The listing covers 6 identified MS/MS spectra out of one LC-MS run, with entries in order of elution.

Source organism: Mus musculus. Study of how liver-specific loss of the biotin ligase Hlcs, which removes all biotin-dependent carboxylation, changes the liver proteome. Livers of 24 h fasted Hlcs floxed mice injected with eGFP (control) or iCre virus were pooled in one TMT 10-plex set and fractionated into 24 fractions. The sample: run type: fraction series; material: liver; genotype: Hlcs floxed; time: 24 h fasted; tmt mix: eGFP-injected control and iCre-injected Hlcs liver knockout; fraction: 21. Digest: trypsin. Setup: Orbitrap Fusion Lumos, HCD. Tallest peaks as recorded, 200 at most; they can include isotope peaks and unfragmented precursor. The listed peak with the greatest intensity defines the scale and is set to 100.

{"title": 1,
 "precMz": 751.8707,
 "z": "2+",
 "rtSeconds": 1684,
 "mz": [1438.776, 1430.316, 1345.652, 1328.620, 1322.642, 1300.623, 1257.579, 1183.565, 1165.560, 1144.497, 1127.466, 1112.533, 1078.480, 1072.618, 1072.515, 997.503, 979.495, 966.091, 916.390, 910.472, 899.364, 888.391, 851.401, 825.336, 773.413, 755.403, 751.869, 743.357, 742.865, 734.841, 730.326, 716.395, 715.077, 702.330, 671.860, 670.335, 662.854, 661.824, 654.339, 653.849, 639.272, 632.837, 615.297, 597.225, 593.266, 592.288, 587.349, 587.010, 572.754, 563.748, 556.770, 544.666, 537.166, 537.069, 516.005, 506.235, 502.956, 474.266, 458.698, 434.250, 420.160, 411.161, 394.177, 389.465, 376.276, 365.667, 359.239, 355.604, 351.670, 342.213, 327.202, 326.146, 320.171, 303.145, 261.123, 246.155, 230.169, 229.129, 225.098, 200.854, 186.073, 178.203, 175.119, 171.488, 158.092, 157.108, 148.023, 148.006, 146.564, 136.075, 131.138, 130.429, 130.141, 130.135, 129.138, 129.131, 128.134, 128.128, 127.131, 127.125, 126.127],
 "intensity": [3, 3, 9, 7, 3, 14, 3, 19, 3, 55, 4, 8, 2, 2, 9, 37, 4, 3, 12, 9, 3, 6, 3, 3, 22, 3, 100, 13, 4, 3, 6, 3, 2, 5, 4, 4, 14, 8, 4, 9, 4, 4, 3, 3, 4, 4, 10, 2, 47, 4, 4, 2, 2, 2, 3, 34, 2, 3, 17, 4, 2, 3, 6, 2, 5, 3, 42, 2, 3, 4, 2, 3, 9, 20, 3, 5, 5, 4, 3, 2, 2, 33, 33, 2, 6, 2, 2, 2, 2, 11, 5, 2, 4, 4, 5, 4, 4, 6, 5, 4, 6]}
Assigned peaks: reporter ion = 126.127, reporter ion = 127.125, reporter ion = 127.131, reporter ion = 128.128, reporter ion = 128.134, reporter ion = 129.131, reporter ion = 129.138, reporter ion = 130.135, reporter ion = 130.141, reporter ion = 131.138, immonium Y = 136.075, y1-H2O = 157.108, y1-NH3 = 158.092, y1 = 175.119, SH internal = 225.098, y2-NH3 = 229.129, y2 = 246.155, b2-NH3 = 303.145, b2 = 320.171, y3-NH3 = 342.213, y3 = 359.239, b6^2 = 365.667, b7^2 = 394.177, ADSH internal = 411.161, b8^2 = 458.698, y4 = 474.266, b4 = 506.235, y10^2 = 556.770, b10-H2O^2 = 563.748, b10^2 = 572.754, y5 = 587.349, y11^2 = 592.288, b5 = 593.266, y12-NH3^2 = 661.824, y12^2 = 670.335, a6 = 702.330, y6 = 716.395, b6 = 730.326, precursor-H2O^2 = 742.865, precursor-NH3^2 = 743.357, precursor^2 = 751.869, y7-H2O = 755.403, y7 = 773.413, a8 = 888.391, b8-NH3 = 899.364, y8 = 910.472, b8 = 916.390, y9-H2O = 979.495, y9 = 997.503, y10 = 1112.533, b10-NH3 = 1127.466, b10 = 1144.497, y11-H2O = 1165.560, y11 = 1183.565, b11 = 1257.579, a12 = 1300.623, y12-NH3 = 1322.642, b12 = 1328.620
Call: YRADSHGELDLAR
ID confidence: 99%

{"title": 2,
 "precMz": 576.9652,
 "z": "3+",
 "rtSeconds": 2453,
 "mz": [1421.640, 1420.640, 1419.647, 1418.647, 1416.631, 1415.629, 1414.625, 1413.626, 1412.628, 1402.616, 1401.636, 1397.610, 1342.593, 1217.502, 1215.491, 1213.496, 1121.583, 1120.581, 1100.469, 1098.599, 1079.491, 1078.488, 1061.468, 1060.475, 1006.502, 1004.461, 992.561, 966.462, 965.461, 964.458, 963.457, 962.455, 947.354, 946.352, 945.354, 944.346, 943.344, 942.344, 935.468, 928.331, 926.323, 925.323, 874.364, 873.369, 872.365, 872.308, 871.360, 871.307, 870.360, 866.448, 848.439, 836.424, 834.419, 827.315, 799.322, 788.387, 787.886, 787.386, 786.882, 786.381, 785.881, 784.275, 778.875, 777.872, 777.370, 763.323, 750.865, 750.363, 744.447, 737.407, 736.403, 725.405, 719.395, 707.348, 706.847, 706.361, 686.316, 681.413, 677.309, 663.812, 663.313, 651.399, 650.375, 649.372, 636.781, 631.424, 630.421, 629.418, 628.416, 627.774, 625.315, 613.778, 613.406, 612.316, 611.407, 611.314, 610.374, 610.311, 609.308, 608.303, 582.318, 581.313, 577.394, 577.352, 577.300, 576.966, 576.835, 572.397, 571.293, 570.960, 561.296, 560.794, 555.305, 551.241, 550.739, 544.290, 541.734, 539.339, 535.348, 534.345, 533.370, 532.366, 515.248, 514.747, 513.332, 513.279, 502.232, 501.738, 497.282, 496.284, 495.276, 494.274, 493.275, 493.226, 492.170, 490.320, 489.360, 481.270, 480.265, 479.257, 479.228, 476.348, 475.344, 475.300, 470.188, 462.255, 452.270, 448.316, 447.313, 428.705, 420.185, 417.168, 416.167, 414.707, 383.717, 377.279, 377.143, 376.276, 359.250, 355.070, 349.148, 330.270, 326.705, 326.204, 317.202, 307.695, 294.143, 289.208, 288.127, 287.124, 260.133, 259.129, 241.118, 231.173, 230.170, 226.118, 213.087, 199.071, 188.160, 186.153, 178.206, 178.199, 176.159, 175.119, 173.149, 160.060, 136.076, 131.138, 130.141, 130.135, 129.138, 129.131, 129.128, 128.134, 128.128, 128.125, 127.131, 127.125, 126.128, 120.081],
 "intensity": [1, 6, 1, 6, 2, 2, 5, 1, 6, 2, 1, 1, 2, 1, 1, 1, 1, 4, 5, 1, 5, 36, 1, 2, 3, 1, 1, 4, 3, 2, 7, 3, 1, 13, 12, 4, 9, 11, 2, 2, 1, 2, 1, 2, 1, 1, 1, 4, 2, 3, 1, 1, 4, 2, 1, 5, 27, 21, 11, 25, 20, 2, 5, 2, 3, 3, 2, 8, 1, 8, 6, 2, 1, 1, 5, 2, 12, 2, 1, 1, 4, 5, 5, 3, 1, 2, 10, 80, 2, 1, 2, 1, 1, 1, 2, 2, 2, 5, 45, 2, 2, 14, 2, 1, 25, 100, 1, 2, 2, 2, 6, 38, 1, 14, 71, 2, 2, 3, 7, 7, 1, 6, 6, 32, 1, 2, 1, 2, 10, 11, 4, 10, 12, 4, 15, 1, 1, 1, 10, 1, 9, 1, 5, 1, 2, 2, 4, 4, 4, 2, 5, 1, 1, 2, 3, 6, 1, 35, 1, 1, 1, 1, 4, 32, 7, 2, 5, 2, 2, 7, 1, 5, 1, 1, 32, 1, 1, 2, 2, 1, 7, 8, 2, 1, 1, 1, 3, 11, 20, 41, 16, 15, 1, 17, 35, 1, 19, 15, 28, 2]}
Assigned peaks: reporter ion = 126.128, reporter ion = 127.125, reporter ion = 127.131, reporter ion = 128.125, reporter ion = 128.128, reporter ion = 128.134, reporter ion = 129.128, reporter ion = 129.131, reporter ion = 129.138, reporter ion = 130.135, reporter ion = 130.141, reporter ion = 131.138, immonium Y = 136.076, cleaved tag = 230.170, cleaved tag iso1 = 231.173, a1 = 289.208, b1 = 317.202, y1-NH3 = 359.250, y1 = 376.276, y1 iso1 = 377.279, y5^2 = 383.717, a2 = 452.270, b2-H2O = 462.255, y2 = 475.344, y2 iso1 = 476.348, b2 = 480.265, b2 iso1 = 481.270, PQED(na) internal = 492.170, y3 = 532.366, y3 iso1 = 533.370, y8^2 = 560.794, y8^2 iso1 = 561.296, precursor-H2O^3 = 570.960, precursor-H2O^3 iso1 = 571.293, precursor^3 = 576.966, precursor^3 iso1 = 577.300, a3 = 581.313, a3 iso1 = 582.318, b3 = 609.308, b3 iso1 = 610.311, b3 iso2 = 611.314, y4-H2O = 611.407, y9^2 = 625.315, y4 = 629.418, y4 iso1 = 630.421, y4 iso2 = 631.424, b4 = 706.361, y10^2 = 706.847, y10^2 iso1 = 707.348, b5 = 834.419, a6 = 935.468, b6 = 963.457, b6 iso1 = 964.458, y7-NH3 = 1006.502, b7 = 1100.469, y8 = 1120.581, y8 iso1 = 1121.583
Call: (tmt)-SYEPQEDPGVK(tmt) and a sodium ion in place of a proton (+21.982 Da), position not fixed by the fragments
ID confidence: 90%

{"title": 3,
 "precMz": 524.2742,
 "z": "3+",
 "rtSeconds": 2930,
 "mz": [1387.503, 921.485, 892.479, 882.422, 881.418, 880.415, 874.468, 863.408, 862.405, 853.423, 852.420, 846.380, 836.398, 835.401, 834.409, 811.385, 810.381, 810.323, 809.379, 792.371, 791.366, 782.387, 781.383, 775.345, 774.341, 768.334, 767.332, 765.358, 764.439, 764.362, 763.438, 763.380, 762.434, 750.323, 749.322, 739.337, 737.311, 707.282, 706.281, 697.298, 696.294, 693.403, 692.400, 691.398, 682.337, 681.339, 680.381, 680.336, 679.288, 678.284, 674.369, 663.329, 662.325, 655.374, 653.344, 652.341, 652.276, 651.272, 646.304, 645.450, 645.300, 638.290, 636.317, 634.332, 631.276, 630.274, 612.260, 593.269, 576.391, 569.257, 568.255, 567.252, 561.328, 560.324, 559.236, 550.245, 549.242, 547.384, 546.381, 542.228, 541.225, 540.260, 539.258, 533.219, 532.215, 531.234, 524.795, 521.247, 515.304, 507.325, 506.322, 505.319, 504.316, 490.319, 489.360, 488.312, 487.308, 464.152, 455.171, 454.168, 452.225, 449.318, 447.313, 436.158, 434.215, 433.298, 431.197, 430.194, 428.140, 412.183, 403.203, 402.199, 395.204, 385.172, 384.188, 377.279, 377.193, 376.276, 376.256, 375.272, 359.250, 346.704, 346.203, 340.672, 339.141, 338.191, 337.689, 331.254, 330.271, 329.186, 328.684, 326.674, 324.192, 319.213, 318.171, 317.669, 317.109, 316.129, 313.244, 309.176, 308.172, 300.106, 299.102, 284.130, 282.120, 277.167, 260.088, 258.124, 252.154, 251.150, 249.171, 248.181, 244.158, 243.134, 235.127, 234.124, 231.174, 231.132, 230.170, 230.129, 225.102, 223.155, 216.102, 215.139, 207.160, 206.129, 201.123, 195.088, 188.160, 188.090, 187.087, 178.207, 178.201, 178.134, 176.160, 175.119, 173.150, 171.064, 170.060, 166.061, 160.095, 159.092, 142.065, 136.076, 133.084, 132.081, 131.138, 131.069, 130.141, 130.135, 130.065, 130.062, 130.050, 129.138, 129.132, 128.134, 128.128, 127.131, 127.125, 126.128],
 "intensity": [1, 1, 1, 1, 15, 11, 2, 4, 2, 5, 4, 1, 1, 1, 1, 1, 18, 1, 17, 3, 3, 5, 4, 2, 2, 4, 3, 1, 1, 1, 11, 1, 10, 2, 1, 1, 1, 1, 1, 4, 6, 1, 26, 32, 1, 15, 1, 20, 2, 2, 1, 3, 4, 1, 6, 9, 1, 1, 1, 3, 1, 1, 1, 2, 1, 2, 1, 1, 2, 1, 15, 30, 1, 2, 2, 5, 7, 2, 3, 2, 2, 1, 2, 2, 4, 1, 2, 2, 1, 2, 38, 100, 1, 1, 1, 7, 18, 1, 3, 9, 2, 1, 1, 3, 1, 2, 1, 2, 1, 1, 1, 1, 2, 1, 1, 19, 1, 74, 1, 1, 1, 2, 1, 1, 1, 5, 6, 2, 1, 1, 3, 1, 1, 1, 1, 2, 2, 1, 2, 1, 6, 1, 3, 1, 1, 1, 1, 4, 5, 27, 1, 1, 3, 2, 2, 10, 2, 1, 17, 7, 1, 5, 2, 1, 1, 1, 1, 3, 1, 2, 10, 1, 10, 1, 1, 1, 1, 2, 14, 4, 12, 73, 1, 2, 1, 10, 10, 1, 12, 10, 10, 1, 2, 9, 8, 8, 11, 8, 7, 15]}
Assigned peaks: reporter ion = 126.128, reporter ion = 127.125, reporter ion = 127.131, reporter ion = 128.128, reporter ion = 128.134, reporter ion = 129.132, reporter ion = 129.138, reporter ion = 130.135, reporter ion = 130.141, reporter ion = 131.138, immonium W = 159.092, immonium W iso1 = 160.095, HG internal = 195.088, LE-CO internal = 215.139, a2 = 223.155, AW-CO internal = 230.129, cleaved tag = 230.170, AW-CO internal iso1 = 231.132, cleaved tag iso1 = 231.174, LE internal = 243.134, y2-H2O^2 = 244.158, b2 = 251.150, b2 iso1 = 252.154, AW internal = 258.124, SGD internal = 260.088, HGS internal = 282.120, b6^2 = 284.130, b3 = 308.172, b3 iso1 = 309.176, WE internal = 316.129, GSGD internal = 317.109, y3-NH3^2 = 337.689, y3-NH3^2 iso1 = 338.191, HGSG internal = 339.141, b7^2 = 340.672, y3^2 = 346.203, y1-NH3 = 359.250, y1 = 376.276, b4-H2O = 377.193, y1 iso1 = 377.279, b4 = 395.204, b5-H2O = 434.215, b5 = 452.225, y2-H2O = 487.308, y2-H2O iso1 = 488.312, y2 = 505.319, y2 iso1 = 506.322, y2 iso2 = 507.325, a6 = 539.258, a6 iso1 = 540.260, b6-H2O = 549.242, b6-H2O iso1 = 550.245, b6 = 567.252, b6 iso1 = 568.255, b6 iso2 = 569.257, a7 = 652.341, a7 iso1 = 653.344, b7-H2O = 662.325, b7-H2O iso1 = 663.329, y3-NH3 = 674.369, b7 = 680.336, b7 iso1 = 681.339, b7 iso2 = 682.337, y3 = 691.398, y3 iso1 = 692.400, y3 iso2 = 693.403, y4 = 762.434, a8 = 781.383, b8-H2O = 791.366, b8-H2O iso1 = 792.371, b8 = 809.379, a9 = 852.420, b9-H2O = 862.405, b9 = 880.415
Call: LHGSGDLEAWEK(tmt)
ID confidence: 99%

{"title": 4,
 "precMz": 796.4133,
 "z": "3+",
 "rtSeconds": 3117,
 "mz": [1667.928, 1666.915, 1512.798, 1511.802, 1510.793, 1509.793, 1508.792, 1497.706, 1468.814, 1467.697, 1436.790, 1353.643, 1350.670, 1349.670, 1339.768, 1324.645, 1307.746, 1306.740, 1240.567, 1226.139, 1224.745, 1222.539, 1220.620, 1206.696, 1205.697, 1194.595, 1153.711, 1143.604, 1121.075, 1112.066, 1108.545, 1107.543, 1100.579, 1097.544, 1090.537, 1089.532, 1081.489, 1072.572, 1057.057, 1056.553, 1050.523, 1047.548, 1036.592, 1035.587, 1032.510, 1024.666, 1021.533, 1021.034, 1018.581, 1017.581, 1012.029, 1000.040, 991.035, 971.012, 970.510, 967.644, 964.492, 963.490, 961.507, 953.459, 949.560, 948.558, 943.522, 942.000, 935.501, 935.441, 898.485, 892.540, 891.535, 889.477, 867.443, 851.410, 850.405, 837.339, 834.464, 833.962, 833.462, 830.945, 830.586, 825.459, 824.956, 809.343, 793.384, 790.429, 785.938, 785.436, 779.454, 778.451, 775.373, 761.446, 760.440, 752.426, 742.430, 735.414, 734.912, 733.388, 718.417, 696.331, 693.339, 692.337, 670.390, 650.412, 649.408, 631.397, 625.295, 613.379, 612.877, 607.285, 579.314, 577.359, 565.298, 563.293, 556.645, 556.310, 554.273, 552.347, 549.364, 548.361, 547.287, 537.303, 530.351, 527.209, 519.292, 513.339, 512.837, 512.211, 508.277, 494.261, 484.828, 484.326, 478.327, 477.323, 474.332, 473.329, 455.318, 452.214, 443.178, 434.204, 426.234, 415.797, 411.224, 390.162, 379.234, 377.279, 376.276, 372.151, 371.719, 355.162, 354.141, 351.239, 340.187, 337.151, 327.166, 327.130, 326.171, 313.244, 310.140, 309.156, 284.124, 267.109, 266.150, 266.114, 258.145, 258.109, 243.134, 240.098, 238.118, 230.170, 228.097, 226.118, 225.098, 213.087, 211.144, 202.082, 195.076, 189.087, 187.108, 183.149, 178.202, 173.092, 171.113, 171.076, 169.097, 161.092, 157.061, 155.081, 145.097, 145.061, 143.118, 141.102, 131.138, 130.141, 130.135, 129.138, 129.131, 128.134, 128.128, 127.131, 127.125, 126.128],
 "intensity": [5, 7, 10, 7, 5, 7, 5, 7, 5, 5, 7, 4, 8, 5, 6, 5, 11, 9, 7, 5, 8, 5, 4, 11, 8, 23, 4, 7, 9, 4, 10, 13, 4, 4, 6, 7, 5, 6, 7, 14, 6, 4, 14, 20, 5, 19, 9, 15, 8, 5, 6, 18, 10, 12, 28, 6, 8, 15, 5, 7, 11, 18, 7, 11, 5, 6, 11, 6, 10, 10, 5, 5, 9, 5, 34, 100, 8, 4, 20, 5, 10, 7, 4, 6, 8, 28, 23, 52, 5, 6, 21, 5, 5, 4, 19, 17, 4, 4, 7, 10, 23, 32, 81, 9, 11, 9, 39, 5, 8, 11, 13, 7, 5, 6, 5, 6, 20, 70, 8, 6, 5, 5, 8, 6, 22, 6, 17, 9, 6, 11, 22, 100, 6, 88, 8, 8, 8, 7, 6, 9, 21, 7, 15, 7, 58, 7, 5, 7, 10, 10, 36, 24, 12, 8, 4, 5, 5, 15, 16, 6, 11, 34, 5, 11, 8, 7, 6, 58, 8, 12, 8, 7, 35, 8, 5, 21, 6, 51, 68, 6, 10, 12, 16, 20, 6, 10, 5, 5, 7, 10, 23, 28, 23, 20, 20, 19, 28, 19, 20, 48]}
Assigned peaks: reporter ion = 126.128, reporter ion = 127.125, reporter ion = 127.131, reporter ion = 128.128, reporter ion = 128.134, reporter ion = 129.131, reporter ion = 129.138, reporter ion = 130.135, reporter ion = 130.141, reporter ion = 131.138, a2 = 161.092, b2-H2O = 171.076, b2 = 189.087, PGA internal = 226.118, cleaved tag = 230.170, b3-H2O = 258.109, GLS internal = 258.145, SHE internal = 354.141, b4-H2O = 372.151, y1 = 376.276, y1 iso1 = 377.279, b4 = 390.162, PGALS internal = 426.234, y2 = 477.323, y2 iso1 = 478.327, b6-NH3 = 527.209, y3-H2O = 530.351, y3 = 548.361, y3 iso1 = 549.364, PGALSH internal = 563.293, y4-H2O = 631.397, y4 = 649.408, y4 iso1 = 650.412, y5-H2O = 760.440, y5-H2O iso1 = 761.446, y5 = 778.451, y5 iso1 = 779.454, y6 = 891.535, y6 iso1 = 892.540, y17-H2O^2 = 942.000, y7 = 948.558, y7 iso1 = 949.560, y8-H2O = 1017.581, y8 = 1035.587, y8 iso1 = 1036.592, y19-H2O^2 = 1047.548, y19^2 = 1056.553, y19^2 iso1 = 1057.057, b11 = 1081.489, y10 = 1205.697, y10 iso1 = 1206.696, b13-NH3 = 1222.539, y11 = 1306.740, y11 iso1 = 1307.746
Call: TSSNPGALSHETGLSGLETATK(tmt)
ID confidence: 99%

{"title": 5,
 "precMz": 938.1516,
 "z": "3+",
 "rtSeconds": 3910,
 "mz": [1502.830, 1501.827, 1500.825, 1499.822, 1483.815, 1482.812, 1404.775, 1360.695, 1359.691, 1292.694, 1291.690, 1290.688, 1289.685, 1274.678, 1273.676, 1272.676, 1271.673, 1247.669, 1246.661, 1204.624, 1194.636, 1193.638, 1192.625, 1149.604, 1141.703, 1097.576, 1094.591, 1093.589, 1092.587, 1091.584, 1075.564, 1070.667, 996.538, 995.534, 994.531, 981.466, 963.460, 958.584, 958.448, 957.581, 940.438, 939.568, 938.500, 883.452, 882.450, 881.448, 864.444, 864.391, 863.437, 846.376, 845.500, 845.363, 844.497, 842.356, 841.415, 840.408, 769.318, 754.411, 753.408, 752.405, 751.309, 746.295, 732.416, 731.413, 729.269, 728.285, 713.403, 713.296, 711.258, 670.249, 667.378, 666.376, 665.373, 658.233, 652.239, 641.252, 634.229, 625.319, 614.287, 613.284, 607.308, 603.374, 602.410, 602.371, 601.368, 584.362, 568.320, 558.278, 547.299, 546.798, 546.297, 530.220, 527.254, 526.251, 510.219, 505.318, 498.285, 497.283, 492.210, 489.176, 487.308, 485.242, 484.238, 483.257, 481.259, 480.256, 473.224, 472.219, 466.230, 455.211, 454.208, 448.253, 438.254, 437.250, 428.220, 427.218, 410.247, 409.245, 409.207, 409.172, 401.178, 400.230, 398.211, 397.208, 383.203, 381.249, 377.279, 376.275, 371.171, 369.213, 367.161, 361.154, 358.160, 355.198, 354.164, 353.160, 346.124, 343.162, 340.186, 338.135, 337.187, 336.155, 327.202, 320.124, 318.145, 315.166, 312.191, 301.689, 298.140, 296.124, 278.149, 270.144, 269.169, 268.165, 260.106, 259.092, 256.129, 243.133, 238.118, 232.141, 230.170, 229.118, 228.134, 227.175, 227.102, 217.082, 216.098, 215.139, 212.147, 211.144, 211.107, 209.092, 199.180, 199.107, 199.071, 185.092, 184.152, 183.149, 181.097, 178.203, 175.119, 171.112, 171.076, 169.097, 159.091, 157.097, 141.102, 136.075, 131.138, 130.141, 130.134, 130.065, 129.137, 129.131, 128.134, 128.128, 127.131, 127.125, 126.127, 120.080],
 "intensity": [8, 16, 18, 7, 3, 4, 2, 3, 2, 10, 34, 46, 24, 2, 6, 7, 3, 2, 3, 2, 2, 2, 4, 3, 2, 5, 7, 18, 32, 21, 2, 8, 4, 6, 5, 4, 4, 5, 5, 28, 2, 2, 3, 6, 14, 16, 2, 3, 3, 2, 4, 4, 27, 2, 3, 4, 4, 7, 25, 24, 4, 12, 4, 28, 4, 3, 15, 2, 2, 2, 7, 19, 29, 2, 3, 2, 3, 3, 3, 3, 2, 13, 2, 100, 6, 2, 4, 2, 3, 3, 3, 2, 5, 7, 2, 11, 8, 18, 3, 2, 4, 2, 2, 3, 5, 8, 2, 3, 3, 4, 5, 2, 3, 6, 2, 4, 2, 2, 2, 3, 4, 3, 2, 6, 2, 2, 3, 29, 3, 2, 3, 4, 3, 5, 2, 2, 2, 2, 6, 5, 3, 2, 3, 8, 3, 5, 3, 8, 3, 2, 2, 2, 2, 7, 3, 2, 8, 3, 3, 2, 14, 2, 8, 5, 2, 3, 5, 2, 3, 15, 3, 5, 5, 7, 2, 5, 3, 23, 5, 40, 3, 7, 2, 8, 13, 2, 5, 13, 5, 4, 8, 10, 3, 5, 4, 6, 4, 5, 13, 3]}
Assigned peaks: reporter ion = 126.127, reporter ion = 127.125, reporter ion = 127.131, reporter ion = 128.128, reporter ion = 128.134, reporter ion = 129.131, reporter ion = 129.137, reporter ion = 130.134, reporter ion = 130.141, reporter ion = 131.138, immonium W = 159.091, y1 = 175.119, cleaved tag = 230.170, y2 = 232.141, SPA-H2O internal = 238.118, SPA internal = 256.129, PAV internal = 268.165, PAV internal iso1 = 269.169, TPL internal = 312.191, APPA internal = 337.187, PLE internal = 340.186, PSW-H2O internal = 353.160, VEE internal = 358.160, PSW internal = 371.171, y4-NH3 = 383.203, PAVE internal = 397.208, PAVE internal iso1 = 398.211, y4 = 400.230, TPLP internal = 409.245, PLES internal = 427.218, PLES internal iso1 = 428.220, VEEP internal = 455.211, PSWT internal = 472.219, y5-NH3 = 480.256, y5-NH3 iso1 = 481.259, y5 = 497.283, y5 iso1 = 498.285, PAVEE internal = 526.251, PAVEE internal iso1 = 527.254, y11^2 = 546.297, y11^2 iso1 = 546.798, y11^2 iso2 = 547.299, y6 = 568.320, b4 = 584.362, PTPLES internal = 625.319, y7 = 665.373, y7 iso1 = 666.376, y7 iso2 = 667.378, b5 = 713.403, y8 = 752.405, y9-H2O = 863.437, y9-H2O iso1 = 864.444, y9 = 881.448, y9 iso1 = 882.450, y9 iso2 = 883.452, y10 = 994.531, y10 iso1 = 995.534, y10 iso2 = 996.538, y11 = 1091.584, y12 = 1192.625, y12 iso1 = 1193.638, y12 iso2 = 1194.636, y13-H2O = 1271.673, y13 = 1289.685, y15 = 1499.822
Call: (tmt)-SPAVEEPSWTPLPTPLESPAPPAGR
ID confidence: 90%

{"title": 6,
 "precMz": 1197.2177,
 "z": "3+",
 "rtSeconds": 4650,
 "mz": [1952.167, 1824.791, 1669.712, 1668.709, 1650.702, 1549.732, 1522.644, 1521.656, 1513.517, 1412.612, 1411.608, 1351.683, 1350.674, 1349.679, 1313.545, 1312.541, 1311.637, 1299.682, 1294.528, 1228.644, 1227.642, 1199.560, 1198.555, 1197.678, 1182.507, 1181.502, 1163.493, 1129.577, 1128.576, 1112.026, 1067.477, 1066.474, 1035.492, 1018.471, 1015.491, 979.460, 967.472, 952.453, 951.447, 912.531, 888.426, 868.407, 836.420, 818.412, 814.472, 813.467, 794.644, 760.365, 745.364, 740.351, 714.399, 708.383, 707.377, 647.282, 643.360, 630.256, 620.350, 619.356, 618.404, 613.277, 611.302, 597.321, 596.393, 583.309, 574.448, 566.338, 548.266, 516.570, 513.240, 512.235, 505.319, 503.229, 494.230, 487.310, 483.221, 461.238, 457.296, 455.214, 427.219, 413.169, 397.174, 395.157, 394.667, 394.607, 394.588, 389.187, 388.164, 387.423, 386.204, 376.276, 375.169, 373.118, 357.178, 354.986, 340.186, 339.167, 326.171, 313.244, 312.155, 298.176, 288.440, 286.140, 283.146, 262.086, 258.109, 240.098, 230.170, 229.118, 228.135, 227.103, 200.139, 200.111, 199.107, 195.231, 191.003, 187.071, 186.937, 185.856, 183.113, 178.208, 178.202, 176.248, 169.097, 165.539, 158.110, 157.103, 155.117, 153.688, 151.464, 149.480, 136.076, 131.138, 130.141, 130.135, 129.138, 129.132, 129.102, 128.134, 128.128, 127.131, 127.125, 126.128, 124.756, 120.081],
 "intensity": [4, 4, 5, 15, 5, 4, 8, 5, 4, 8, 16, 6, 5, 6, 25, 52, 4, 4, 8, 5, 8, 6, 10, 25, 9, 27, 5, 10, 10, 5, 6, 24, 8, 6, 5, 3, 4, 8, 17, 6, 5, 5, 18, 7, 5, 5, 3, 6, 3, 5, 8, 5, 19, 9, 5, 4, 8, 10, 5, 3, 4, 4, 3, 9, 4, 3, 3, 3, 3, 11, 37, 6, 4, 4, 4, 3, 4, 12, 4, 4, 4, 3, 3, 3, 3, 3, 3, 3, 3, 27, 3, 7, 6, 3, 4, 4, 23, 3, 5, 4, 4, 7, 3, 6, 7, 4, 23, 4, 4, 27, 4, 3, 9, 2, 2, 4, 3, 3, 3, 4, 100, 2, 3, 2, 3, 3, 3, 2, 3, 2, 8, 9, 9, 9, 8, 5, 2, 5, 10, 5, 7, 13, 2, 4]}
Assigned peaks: immonium F = 120.081, reporter ion = 126.128, reporter ion = 127.125, reporter ion = 127.131, reporter ion = 128.128, reporter ion = 128.134, reporter ion = 129.132, reporter ion = 129.138, reporter ion = 130.135, reporter ion = 130.141, reporter ion = 131.138, immonium Y = 136.076, EG internal = 187.071, PE-CO internal = 199.107, PE-CO internal iso1 = 200.111, QV-CO internal = 200.139, PE internal = 227.103, QV internal = 228.135, EV internal = 229.118, cleaved tag = 230.170, EQ-H2O internal = 240.098, EQ internal = 258.109, NM(ox) internal = 262.086, VEG internal = 286.140, PEV internal = 326.171, VEQ-H2O internal = 339.167, IPE internal = 340.186, VEQ internal = 357.178, NM(ox)L internal = 375.169, y1 = 376.276, b4 = 386.204, M(ox)LQ internal = 389.187, PEVE internal = 455.214, b5-NH3 = 483.221, y2-H2O = 487.310, IQNM(ox) internal = 503.229, y2 = 505.319, PEVEG internal = 512.235, PEVEG internal iso1 = 513.240, PEVEGV internal = 611.302, y3 = 620.350, b6-NH3 = 630.256, b6 = 647.282, y4 = 707.377, y4 iso1 = 708.383, b7 = 760.365, y5-H2O = 818.412, y5 = 836.420, b8 = 888.426, y6 = 951.447, y6 iso1 = 952.453, b9-NH3 = 1018.471, b9 = 1035.492, y7 = 1066.474, y7 iso1 = 1067.477, y8-H2O = 1163.493, y8 = 1181.502, y8 iso1 = 1182.507, y9-H2O = 1294.528, b11 = 1311.637, y9 = 1312.541, y9 iso1 = 1313.545, y10 = 1411.608, y10 iso1 = 1412.612, y11-H2O = 1521.656, y11-NH3 = 1522.644, y12-H2O = 1650.702, y12 = 1668.709, y12 iso1 = 1669.712, y14 = 1824.791
Call: SGIQNM(ox)LQFYIPEVEGVEQVMDDDESDEK(tmt)
ID confidence: 99%